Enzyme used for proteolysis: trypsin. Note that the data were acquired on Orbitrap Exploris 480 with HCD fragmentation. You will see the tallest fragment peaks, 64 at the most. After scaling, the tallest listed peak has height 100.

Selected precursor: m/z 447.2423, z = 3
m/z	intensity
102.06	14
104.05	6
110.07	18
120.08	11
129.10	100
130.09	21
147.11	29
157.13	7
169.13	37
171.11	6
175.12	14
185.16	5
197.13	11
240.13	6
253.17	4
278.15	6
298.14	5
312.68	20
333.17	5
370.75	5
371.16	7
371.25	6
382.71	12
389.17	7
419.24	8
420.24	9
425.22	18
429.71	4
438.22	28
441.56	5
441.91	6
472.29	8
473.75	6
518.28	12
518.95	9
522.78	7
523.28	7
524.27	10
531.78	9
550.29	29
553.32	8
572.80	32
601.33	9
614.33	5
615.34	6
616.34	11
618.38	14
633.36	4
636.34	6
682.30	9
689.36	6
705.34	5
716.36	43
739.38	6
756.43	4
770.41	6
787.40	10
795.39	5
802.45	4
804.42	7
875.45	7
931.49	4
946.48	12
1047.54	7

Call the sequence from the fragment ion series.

For precursor m/z 447.2423 and charge 3+: neutral mass 1338.705 Da.

Here is the y series, read from the C-terminus and starting from water plus a proton (19.018):
y1 147.11: +128.09 = K
y2 278.15: +131.04 = M
y3 425.22: +147.07 = F
y4 553.32: +128.10 = K
y? 739.38: +186.06 = a gap (could be W, or A + D, or E + G, in either order)
Step from the last y ion to MH+: 600.33 = an unassigned stretch

b series, N-terminal residue first, counted from a proton (1.007):
b? 472.29: +471.28 = an unassigned stretch
b? 601.33: +129.04 = E
b? 716.36: +115.03 = D
b? 787.40: +71.04 = A

From these steps alone: [471.28 Da]EDAKFMK.

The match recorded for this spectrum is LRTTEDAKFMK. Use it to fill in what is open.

LRTT accounts for the 471.28 gap (calc. 471.281).
Its calculated mass is 1338.697 Da, and the precursor gives 1338.705.

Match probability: 0.99
Peaks accounted for: y1 = 147.11 | y2 = 278.15 | y3 = 425.22 | y4 = 553.32 | y5^2+ = 312.68 | y6 = 739.38 | b4 = 472.29 | b5 = 601.33 | b6 = 716.36 | b7 = 787.40 | b9^2+ = 531.78 | y1-H2O = 129.10 | y1-NH3 = 130.09 | b2-NH3 = 253.17 | b9-H2O^2+ = 522.78 | b9-NH3^2+ = 523.28 | prec-NH3^3+ = 441.56 | immonium E = 102.06 | immonium M = 104.05 | immonium F = 120.08